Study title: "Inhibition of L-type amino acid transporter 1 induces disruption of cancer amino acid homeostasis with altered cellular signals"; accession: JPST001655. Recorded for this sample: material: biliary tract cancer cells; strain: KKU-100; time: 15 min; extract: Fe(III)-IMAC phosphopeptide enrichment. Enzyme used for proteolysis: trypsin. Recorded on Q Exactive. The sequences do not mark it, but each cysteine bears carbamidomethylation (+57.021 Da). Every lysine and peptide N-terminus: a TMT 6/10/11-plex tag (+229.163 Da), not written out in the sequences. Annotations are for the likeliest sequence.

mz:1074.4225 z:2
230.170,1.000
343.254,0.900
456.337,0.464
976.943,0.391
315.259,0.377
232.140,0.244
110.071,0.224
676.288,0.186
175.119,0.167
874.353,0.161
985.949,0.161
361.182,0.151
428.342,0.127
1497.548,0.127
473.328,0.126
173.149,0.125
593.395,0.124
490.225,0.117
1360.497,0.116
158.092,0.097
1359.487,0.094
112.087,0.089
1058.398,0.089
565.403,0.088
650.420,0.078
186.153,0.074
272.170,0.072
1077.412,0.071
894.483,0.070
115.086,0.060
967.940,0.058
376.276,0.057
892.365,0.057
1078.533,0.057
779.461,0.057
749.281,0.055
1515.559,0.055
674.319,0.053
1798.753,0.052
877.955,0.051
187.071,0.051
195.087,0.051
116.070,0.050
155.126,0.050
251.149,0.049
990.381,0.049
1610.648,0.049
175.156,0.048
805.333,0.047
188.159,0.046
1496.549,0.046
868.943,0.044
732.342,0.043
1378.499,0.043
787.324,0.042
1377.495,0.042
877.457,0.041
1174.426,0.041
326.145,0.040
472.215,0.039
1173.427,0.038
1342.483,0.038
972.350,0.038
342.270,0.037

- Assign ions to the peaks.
  175.119 y1, 232.140 y2, 361.182 y3, 490.225 y4, 676.288 y6, 805.333 y7, 343.254 b1, 456.337 b2, 593.395 b3, 650.420 b4, 779.461 b5, 894.483 b6, 158.092 y1-NH3, 472.215 y4-H2O, 787.324 y7-H2O, 874.353 y8-H3PO4, 1078.533 b8-H3PO4, 315.259 a1, 428.342 a2, 565.403 a3, 187.071 internal GE, 195.087 internal HG, 251.149 internal IH, 110.071 H immonium, 112.087 R-NH3 immonium, 230.170 tag ion

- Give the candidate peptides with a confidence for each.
    LIHGEDS(ph)DS(ph)EGEEEGR | confident

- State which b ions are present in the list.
  b1, b2, b3, b4, b5 and b6.